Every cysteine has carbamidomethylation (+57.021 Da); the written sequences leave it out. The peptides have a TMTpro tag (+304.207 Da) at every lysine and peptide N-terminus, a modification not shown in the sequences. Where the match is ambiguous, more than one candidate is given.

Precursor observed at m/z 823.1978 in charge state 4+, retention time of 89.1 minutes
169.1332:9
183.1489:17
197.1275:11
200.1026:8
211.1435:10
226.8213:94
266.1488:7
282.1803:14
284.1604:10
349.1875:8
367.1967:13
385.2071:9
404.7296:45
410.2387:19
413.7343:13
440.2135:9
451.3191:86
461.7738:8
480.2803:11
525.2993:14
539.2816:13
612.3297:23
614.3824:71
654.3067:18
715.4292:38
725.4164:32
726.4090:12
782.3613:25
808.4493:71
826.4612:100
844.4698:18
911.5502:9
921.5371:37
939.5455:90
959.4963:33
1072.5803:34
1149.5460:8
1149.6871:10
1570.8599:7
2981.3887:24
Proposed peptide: GYSLTIPIAQEDGAPVSTILDETYK
Estimated probability: 0.99
Modifications: only the fixed ones; Precursor mass error: -0.2 ppm; Explained intensity: 76%; Backbone bonds with an ion: 12 of 24; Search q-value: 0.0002; Order taken from the database: G1-Y2, P7-I8, A9-I19
Ions assigned:
451.3191	y1 +K
614.3824	y2 +Y
715.4292	y3 +T
844.4698	y4 +E
959.4963	y5 +D
1072.5803	y6 +L
525.2993	b2 +GY
612.3297	b3 +S
725.4164	b4 +L
826.4612	b5 +T
939.5455	b6 +I
1149.6871	b8 +PI
413.7343	y4-H2O^2+
808.4493	b5-H2O
921.5371	b6-H2O
911.5502	a6
169.1332	internal-PV-CO
183.1489	internal-IP-CO
197.1275	internal-PV
200.1026	internal-AQ
211.1435	internal-IP
266.1488	internal-PVS-H2O
282.1803	internal-PIA
284.1604	internal-PVS
385.2071	internal-PVST
410.2387	internal-PIAQ
539.2816	internal-PIAQE
654.3067	internal-PIAQED

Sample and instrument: Digested with trypsin. Run on Orbitrap Fusion Lumos.